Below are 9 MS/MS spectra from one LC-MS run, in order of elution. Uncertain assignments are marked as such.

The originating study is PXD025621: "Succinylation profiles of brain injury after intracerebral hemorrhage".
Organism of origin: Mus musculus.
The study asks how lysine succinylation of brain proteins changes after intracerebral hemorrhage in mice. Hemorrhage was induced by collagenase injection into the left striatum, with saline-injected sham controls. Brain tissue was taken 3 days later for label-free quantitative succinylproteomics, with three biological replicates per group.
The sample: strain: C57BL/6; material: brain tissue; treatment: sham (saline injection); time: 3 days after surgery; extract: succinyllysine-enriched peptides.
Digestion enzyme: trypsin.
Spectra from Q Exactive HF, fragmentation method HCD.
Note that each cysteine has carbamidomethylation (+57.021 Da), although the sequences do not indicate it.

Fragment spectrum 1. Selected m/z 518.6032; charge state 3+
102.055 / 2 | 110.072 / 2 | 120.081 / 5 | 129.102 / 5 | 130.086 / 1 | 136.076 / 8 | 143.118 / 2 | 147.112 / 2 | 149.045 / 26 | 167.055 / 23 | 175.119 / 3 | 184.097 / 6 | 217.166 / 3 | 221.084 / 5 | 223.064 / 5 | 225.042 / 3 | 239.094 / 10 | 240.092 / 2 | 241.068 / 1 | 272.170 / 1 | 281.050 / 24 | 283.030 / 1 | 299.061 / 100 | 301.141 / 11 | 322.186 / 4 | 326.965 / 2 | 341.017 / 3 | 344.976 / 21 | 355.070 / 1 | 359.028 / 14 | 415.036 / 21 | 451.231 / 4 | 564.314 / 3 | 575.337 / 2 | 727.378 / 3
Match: LKNNK(+100.02)EYLEFR
How sure: tentative, 50%
Competing matches: LK(+100.02)NNKEYLEFR (speculative, 35%)
Species: Mus musculus
Fragment assignments (first sequence): y1 = 175.119 | y2 = 322.186 | y3 = 451.231 | y4 = 564.314 | y5 = 727.378 | immonium E = 102.055 | immonium F = 120.081 | immonium Y = 136.076

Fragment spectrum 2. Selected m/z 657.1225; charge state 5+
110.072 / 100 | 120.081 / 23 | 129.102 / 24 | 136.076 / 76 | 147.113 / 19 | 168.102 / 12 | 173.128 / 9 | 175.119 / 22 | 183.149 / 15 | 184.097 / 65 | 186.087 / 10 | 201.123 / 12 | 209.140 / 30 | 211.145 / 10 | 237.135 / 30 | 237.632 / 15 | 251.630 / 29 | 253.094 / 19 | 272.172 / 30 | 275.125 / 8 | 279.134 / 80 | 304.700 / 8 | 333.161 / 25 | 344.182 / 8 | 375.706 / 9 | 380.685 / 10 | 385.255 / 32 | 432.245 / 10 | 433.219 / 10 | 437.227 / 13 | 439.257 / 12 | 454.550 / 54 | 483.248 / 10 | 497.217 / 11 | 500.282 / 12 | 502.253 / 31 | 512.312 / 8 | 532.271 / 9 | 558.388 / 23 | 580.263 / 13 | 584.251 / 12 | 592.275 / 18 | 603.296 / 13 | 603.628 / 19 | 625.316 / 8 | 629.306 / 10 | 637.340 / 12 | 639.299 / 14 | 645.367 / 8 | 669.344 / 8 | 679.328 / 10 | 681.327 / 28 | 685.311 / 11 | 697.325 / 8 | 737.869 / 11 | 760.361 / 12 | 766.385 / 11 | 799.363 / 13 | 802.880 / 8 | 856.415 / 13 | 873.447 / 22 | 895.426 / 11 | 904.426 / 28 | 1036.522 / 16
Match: HVAGHYISPFHDIPLK(+100.02)ADCKEEHDIPR
How sure: firm, 98%
Competing matches: nothing close
Mods: succinylation on K16
Monoisotopic mass: 3280.5724 Da
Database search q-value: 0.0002
Species: Mus musculus
Fragment assignments: y1 = 175.119 | y2 = 272.172 | y3 = 385.255 | y4 = 500.282 | y5 = 637.340 | y6 = 766.385 | y7 = 895.426 | y9(2+) = 592.275 | y11(2+) = 685.311 | y12(2+) = 799.363 | y14(2+) = 904.426 | y14(3+) = 603.296 | y16(3+) = 679.328 | b2 = 237.135 | b5 = 502.253 | b5(2+) = 251.630 | b6(2+) = 333.161 | b8(2+) = 433.219 | b12(2+) = 681.327 | b12(3+) = 454.550 | b13(2+) = 737.869 | a2 = 209.140 | int(IS-CO) = 173.128 | int(IP-CO) = 183.149 | int(IS) = 201.123 | int(IP) = 211.145 | int(HD) = 253.094 | int(PLK(+100.02)) = 439.257 | int(PFHD) = 497.217 | int(PLK(+100.02)AD) = 625.316 | immonium H = 110.072 | immonium F = 120.081 | immonium Y = 136.076 | y14(3+) 13C = 603.628

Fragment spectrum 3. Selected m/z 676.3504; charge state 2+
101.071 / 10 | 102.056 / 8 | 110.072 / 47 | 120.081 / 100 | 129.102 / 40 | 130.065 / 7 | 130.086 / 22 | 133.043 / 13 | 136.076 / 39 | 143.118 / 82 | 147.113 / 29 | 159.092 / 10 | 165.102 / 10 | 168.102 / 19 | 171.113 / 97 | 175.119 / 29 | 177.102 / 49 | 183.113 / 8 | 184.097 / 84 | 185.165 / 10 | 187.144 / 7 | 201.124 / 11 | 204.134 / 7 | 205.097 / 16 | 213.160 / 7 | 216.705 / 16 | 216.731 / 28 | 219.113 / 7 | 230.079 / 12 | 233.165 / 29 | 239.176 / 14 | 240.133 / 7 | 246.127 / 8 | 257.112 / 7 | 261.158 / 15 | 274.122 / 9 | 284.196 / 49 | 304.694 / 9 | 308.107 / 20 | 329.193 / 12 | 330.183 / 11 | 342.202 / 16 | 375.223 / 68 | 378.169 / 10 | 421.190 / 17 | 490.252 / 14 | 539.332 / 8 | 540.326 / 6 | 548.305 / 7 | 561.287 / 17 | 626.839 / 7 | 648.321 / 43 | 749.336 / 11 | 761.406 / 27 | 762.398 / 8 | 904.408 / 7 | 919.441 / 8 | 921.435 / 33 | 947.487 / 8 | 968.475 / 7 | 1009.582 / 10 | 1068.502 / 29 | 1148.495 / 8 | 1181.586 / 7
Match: AVIFCLSADK(+100.02)K
How sure: firm, 99%
Competing matches: nothing close
Mods: succinylation on K10
Monoisotopic mass: 1350.6853 Da
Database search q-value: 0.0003
Species: Mus musculus
Fragment assignments: y1 = 147.113 | y2 = 375.223 | y3 = 490.252 | y4 = 561.287 | y5 = 648.321 | y6 = 761.406 | y7 = 921.435 | y8 = 1068.502 | y9 = 1181.586 | b2 = 171.113 | b3 = 284.196 | y1-H2O = 129.102 | y1-NH3 = 130.086 | y7-NH3 = 904.408 | a2 = 143.118 | int(LS-H2O) = 183.113 | int(VI-CO) = 185.165 | int(LS) = 201.124 | int(VI) = 213.160 | int(IF-CO) = 233.165 | int(CL-CO) = 246.127 | int(IF) = 261.158 | int(CL) = 274.122 | int(FC) = 308.107 | int(IFC) = 421.190 | immonium F = 120.081 | immonium C(cam) = 133.043

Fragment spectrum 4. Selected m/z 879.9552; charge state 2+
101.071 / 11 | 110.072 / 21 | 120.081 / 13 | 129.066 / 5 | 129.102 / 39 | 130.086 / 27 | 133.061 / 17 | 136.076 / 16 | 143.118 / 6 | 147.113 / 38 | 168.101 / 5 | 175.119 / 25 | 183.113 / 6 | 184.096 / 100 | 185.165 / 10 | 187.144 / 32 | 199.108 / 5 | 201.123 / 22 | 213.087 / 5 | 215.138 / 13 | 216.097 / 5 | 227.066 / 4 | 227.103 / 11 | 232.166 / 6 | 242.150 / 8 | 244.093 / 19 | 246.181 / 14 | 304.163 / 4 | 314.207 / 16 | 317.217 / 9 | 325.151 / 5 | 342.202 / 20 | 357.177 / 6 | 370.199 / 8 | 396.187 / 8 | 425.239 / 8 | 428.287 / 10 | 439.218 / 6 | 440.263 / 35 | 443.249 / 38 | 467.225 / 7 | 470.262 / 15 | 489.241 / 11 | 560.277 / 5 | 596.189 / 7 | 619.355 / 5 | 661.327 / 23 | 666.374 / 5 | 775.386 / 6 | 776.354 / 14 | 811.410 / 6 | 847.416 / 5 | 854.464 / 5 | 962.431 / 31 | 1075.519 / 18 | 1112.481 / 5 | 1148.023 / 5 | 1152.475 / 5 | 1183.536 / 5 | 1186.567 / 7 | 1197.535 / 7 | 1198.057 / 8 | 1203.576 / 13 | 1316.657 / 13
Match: TIK(+100.02)LQIWDTAGQER
How sure: firm, 99%
Competing matches: nothing close
Mods: succinylation on K3
Monoisotopic mass: 1757.8948 Da
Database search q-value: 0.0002
Fragment assignments: y1 = 175.119 | y2 = 304.163 | y4 = 489.241 | y5 = 560.277 | y6 = 661.327 | y7 = 776.354 | y8 = 962.431 | y9 = 1075.519 | y10 = 1203.576 | y11 = 1316.657 | b2 = 215.138 | b3 = 443.249 | b3-H2O = 425.239 | a2 = 187.144 | int(K(+100.02)LQ) = 470.262 | immonium Q = 101.071

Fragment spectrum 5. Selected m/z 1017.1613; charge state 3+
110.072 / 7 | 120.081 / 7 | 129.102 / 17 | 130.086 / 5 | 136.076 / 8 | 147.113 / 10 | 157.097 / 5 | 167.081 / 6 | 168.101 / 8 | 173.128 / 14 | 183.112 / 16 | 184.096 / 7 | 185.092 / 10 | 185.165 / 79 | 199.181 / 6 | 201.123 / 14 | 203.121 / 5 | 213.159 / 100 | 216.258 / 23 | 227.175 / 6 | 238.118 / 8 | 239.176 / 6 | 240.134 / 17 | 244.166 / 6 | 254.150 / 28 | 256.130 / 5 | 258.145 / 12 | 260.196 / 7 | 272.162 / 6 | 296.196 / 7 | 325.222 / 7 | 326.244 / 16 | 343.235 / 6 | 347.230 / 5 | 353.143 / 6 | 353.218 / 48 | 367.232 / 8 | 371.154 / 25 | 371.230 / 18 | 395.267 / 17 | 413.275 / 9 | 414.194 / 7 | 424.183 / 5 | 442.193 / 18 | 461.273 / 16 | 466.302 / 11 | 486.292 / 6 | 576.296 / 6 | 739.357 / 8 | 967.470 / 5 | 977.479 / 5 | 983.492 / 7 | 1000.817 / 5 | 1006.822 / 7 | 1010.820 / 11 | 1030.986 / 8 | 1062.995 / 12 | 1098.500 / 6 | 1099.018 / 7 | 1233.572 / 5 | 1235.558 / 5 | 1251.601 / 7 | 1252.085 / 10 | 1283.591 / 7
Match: VIISAPSADAPMFVM(+15.99)GVNHEK(+100.02)YDNSLK
How sure: fair, 65%
Competing matches: VIISAPSADAPM(+15.99)FVMGVNHEK(+100.02)YDNSLK (speculative, 35%)
Fragment assignments (first sequence): y1 = 147.113 | y2 = 260.196 | y3 = 347.230 | y4 = 461.273 | y5 = 576.296 | y6 = 739.357 | y7 = 967.470 | y9 = 1233.572 | y17(2+) = 1062.995 | y18(2+) = 1098.500 | y22(2+) = 1283.591 | b2 = 213.159 | b3 = 326.244 | b4 = 413.275 | b19(2+) = 977.479 | y1-H2O = 129.102 | y1-NH3 = 130.086 | y17-CH4SO(2+) = 1030.986 | b4-H2O = 395.267 | b5-H2O = 466.302 | a2 = 185.165 | int(GV) = 157.097 | int(PS-H2O) = 167.081 | int(IS-CO) = 173.128 | int(IS-H2O) = 183.112 | int(PS) = 185.092 | int(II-CO) = 199.181 | int(IS) = 201.123 | int(II) = 227.175 | int(SAP-H2O) = 238.118 | int(ISA-H2O) = 254.150 | int(SAP) = 256.130 | int(ISA) = 272.162 | int(PSAD) = 371.154 | int(PSADA) = 442.193 | immonium H = 110.072 | immonium F = 120.081 | immonium Y = 136.076

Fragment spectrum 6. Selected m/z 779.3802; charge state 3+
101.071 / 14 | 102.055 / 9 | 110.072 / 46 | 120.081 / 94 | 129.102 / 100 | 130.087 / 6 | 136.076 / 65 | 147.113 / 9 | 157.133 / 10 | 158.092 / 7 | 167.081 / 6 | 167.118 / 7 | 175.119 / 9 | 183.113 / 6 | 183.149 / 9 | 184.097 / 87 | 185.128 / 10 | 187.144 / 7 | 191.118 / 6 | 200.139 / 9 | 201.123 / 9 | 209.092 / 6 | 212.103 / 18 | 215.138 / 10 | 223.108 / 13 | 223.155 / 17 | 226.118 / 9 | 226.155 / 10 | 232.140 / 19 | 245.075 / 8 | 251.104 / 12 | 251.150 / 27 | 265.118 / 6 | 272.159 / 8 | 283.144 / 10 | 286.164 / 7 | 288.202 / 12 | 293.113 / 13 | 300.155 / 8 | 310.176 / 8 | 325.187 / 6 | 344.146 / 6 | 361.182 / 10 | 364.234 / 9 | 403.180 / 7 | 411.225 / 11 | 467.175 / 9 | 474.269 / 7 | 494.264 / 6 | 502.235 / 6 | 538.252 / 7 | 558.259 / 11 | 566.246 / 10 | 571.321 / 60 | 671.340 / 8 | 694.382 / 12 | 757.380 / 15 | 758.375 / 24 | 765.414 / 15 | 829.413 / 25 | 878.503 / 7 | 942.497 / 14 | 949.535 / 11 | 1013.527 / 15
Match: YSTDVSVDEVK(+100.02)ALASLM(+15.99)TYK
How sure: firm, 99%
Competing matches: nothing close
Mods: succinylation on K11 and oxidation on M17
Monoisotopic mass: 2335.1141 Da
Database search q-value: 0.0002
Species: Mus musculus
Fragment assignments: y1 = 147.113 | y2 = 310.176 | y3 = 411.225 | y4 = 558.259 | y5 = 671.340 | y6 = 758.375 | y7 = 829.413 | y8 = 942.497 | y9 = 1013.527 | b2 = 251.104 | b4 = 467.175 | b5 = 566.246 | y1-H2O = 129.102 | y1-NH3 = 130.087 | y4-CH4SO = 494.264 | y6-CH4SO = 694.382 | y7-CH4SO = 765.414 | y8-CH4SO = 878.503 | y9-CH4SO = 949.535 | a2 = 223.108 | a5 = 538.252 | int(LAS) = 272.159 | int(VDE) = 344.146 | int(STDV) = 403.180 | immonium E = 102.055 | immonium Y = 136.076

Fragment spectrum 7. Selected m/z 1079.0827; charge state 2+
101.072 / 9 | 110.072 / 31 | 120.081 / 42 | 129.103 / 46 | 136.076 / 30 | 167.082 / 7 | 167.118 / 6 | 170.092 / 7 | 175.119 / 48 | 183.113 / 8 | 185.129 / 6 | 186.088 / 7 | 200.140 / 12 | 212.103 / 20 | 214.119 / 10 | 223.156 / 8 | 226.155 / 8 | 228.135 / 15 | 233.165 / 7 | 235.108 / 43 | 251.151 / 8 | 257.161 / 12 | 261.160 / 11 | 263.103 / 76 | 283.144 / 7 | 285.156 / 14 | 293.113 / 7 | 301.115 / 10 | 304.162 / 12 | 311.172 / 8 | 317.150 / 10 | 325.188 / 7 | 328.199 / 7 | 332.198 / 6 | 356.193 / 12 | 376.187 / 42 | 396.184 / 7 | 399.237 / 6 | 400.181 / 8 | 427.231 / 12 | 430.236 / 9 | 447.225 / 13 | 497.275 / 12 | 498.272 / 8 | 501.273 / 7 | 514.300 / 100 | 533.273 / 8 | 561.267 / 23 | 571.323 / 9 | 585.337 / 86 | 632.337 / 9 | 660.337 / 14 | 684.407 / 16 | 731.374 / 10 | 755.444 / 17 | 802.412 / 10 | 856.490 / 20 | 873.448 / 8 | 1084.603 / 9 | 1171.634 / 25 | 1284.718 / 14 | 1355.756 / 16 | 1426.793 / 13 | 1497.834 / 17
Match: DFLAGGVAAAISK(+100.02)TAVAPIER
How sure: firm, 99%
Competing matches: nothing close
Mods: succinylation on K13
Monoisotopic mass: 2156.1477 Da
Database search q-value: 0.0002
Species: Mus musculus
Fragment assignments: y1 = 175.119 | y2 = 304.162 | y4 = 514.300 | y5 = 585.337 | y6 = 684.407 | y7 = 755.444 | y8 = 856.490 | y9 = 1084.603 | y10 = 1171.634 | y11 = 1284.718 | y12 = 1355.756 | y13 = 1426.793 | y14 = 1497.834 | b2 = 263.103 | b3 = 376.187 | b4 = 447.225 | b6 = 561.267 | b7 = 660.337 | b8 = 731.374 | b9 = 802.412 | b10 = 873.448 | y3-H2O = 399.237 | y4-NH3 = 497.275 | a2 = 235.108 | a6 = 533.273 | a7 = 632.337 | int(LA) = 185.129 | int(AGG) = 186.088 | int(GGV) = 214.119 | int(GVA) = 228.135 | int(FL-CO) = 233.165 | int(FL) = 261.160 | int(AGGV) = 285.156 | int(FLA) = 332.198 | immonium F = 120.081

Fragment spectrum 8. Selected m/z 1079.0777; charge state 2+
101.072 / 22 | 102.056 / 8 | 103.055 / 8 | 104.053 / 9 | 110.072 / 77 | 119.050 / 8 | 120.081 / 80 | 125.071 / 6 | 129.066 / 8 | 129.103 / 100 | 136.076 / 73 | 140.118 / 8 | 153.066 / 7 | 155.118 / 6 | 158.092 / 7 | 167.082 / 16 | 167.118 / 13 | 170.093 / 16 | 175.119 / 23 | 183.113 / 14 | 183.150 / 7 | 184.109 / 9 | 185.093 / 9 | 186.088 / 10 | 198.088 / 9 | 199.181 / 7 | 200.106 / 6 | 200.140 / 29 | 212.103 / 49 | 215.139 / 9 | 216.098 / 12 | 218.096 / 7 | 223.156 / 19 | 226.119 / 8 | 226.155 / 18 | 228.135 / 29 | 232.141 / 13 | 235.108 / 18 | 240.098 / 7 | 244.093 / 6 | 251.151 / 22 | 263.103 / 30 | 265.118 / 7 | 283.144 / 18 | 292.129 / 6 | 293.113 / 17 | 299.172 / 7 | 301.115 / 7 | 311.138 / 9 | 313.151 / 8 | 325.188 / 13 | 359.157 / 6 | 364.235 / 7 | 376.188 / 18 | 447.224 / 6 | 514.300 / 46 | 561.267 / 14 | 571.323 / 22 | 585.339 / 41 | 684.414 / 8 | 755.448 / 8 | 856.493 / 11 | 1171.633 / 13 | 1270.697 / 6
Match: DFLAGGIAAAVSK(+100.02)TAVAPIER
How sure: firm, 99%
Competing matches: nothing close
Mods: succinylation on K13
Monoisotopic mass: 2156.1477 Da
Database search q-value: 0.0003
Species: Mus musculus
Fragment assignments: y1 = 175.119 | y4 = 514.300 | y5 = 585.339 | y6 = 684.414 | y7 = 755.448 | y8 = 856.493 | y10 = 1171.633 | y11 = 1270.697 | b2 = 263.103 | b3 = 376.188 | b4 = 447.224 | b6 = 561.267 | y1-NH3 = 158.092 | a2 = 235.108 | int(AGG) = 186.088 | int(GGI) = 228.135 | int(LAGG) = 299.172 | immonium E = 102.056 | immonium F = 120.081

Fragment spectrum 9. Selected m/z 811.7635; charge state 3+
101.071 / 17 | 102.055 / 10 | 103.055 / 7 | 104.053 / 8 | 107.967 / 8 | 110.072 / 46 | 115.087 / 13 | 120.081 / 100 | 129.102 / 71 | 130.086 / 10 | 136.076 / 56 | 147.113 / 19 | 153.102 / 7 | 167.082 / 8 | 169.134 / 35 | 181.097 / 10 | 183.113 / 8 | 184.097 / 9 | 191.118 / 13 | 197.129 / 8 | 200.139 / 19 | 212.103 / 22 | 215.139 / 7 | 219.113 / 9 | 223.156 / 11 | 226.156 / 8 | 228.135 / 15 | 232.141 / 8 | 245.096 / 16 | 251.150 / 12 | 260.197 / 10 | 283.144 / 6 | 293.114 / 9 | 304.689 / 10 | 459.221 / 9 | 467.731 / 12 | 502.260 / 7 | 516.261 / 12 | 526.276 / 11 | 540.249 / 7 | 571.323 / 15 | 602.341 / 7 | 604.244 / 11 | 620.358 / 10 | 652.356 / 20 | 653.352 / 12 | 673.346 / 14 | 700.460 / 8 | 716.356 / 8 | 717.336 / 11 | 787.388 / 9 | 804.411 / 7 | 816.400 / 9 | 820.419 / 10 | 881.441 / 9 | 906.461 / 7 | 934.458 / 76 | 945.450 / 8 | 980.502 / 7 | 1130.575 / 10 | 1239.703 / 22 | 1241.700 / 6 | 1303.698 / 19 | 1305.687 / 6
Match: FAGLHFFNPVPM(+15.99)MK(+100.02)LVEVIK
How sure: tentative, 50%
Competing matches: FAGLHFFNPVPMM(+15.99)K(+100.02)LVEVIK (tentative, 50%)
Species: Mus musculus
Fragment assignments (first sequence): y1 = 147.113 | y2 = 260.197 | y6 = 700.460 | y10 = 1303.698 | y10(2+) = 652.356 | b2 = 219.113 | b5 = 526.276 | b6 = 673.346 | b7 = 820.419 | b8 = 934.458 | b8(2+) = 467.731 | b9(2+) = 516.261 | b10 = 1130.575 | y1-H2O = 129.102 | y1-NH3 = 130.086 | y10-CH4SO = 1239.703 | y10-CH4SO(2+) = 620.358 | b8-NH3(2+) = 459.221 | a2 = 191.118 | a8 = 906.461 | int(PV-CO) = 169.134 | int(PV) = 197.129 | int(NP) = 212.103 | int(LH-CO) = 223.156 | int(PM(+15.99)) = 245.096 | int(LH) = 251.150 | int(PM(+15.99)MK(+100.02)) = 604.244 | int(PM(+15.99)MK(+100.02)L) = 717.336 | int(PM(+15.99)MK(+100.02)LV) = 816.400 | immonium E = 102.055 | immonium M = 104.053 | immonium H = 110.072 | immonium F = 120.081